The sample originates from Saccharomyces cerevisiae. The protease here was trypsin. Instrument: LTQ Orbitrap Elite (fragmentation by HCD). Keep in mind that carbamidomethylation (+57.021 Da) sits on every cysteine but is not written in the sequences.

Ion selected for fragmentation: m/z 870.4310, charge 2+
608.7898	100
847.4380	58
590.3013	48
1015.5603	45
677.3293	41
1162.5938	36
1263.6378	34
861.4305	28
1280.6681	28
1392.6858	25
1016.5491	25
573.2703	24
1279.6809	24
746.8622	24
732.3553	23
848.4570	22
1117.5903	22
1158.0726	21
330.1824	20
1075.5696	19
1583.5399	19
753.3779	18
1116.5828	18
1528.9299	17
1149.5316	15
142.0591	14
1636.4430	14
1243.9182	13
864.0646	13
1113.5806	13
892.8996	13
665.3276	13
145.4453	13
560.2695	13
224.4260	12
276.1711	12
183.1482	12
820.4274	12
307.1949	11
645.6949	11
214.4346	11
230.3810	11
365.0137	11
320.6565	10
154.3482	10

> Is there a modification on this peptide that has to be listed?
Yes, namely succinylation on K7 and oxidation on M13.

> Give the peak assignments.
590.3013 -> y5+ | 677.3293 -> y6+ +S | 847.4380 -> y8+ +GL | 1075.5696 -> y9+ +K[Succinyl] | 1162.5938 -> y10+ +S | 1263.6378 -> y11+ +T | 1392.6858 -> y12+ +E | 753.3779 -> y13++ +I | 665.3276 -> b6+ | 573.2703 -> y5-NH3+ | 330.1824 -> b3-H2O+ | 560.2695 -> b5-H2O+ | 861.4305 -> p-H2O++

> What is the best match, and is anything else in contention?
{"FSIETSK[Succinyl]GLSPQM[Oxidation]AK": "secure"}

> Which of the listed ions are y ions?
y5, y6, y8, y9, y10, y11, y12 and y13.

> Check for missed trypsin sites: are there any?
No, none.

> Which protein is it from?
Succinate--CoA ligase [ADP-forming] subunit beta, mitochondrial (LSC2, P53312), residues 184 to 198.

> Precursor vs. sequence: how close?
Theoretical m/z 870.4297; mass error +1.5 ppm.